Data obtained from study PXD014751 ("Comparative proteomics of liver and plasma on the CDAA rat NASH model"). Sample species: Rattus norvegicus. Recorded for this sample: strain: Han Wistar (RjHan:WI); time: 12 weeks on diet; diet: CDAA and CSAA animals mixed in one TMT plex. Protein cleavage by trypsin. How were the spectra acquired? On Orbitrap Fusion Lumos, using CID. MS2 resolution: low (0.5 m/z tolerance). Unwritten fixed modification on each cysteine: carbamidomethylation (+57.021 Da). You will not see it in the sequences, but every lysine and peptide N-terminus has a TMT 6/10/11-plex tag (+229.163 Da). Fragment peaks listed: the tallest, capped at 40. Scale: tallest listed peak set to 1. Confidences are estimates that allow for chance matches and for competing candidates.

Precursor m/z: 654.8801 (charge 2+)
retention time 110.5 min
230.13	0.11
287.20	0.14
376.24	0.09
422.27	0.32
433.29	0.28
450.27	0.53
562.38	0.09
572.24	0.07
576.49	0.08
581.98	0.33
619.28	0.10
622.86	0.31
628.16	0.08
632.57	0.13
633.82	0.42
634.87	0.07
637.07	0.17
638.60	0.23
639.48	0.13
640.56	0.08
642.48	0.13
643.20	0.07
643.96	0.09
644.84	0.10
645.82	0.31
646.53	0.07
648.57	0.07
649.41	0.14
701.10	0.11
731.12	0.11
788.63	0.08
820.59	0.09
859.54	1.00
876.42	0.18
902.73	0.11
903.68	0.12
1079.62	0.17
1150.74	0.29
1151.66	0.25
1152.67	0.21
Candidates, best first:
1) GYPLSEGK: 99%
Monoisotopic mass: 1307.7491 Da; Mass error: -2.6 ppm; Explained intensity: 43%; Cleavages seen: 6 of 7; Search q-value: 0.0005; Measured neutral mass: 1307.746 Da; Specificity: one end was not made by the enzyme; Residues whose order the peaks leave open: P3-L4
Annotation:
- y1 +K, 376.24
- y2 +G, 433.29
- y3 +E, 562.38
- y4 +S, 649.41
- y6 +PL, 859.54
- b1 +G, 287.20
- b2 +Y, 450.27
- b6, 876.42
- b4-H2O, 642.48
- a2, 422.27
- precursor-H2O^2, 645.82